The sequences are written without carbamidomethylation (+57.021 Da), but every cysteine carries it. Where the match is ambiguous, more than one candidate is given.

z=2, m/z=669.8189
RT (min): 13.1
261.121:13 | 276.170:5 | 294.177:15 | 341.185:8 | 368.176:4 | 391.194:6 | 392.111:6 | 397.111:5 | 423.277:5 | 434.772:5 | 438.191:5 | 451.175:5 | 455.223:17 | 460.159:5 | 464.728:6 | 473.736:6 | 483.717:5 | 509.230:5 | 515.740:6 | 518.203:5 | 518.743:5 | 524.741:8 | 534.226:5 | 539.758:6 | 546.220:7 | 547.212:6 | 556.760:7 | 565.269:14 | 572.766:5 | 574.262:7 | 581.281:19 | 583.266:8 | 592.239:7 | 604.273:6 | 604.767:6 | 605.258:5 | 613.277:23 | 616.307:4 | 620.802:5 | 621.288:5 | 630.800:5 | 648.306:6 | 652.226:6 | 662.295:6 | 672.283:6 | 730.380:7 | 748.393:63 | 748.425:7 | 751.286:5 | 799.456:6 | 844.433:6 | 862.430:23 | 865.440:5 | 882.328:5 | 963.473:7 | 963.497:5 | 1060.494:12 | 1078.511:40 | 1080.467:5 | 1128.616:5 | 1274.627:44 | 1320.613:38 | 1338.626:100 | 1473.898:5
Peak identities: 294.177 [y2 +FK]; 748.393 [y6]; 862.430 [y7 +N]; 963.497 [y8 +T]; 1078.511 [y9 +D]; 539.758 [y9++]; 613.277 [y10++ +M[Oxidation]]; 261.121 [b2 +LM[Oxidation]]; 276.170 [y2-H2O]; 730.380 [y6-H2O]; 844.433 [y7-H2O]; 473.736 [y8-NH3++]; 1060.494 [y9-H2O]; 604.273 [y10-H2O++]; 604.767 [y10-NH3++]; 1338.626 [p]; 391.194 [internal DKF]; 455.223 [internal PNDK]
Assignment: LM[Oxidation]DTNPNDKFK (99%)
Mods: oxidation on M2
Intensity explained: 50%
Cleavages seen: 6 of 10
Precursor neutral mass: 1337.623 Da
Order not shown by the fragments: P6-K9, F10-K11

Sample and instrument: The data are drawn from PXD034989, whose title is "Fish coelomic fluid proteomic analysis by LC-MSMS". Protein digestion was performed with trypsin. Data acquired on timsTOF Pro.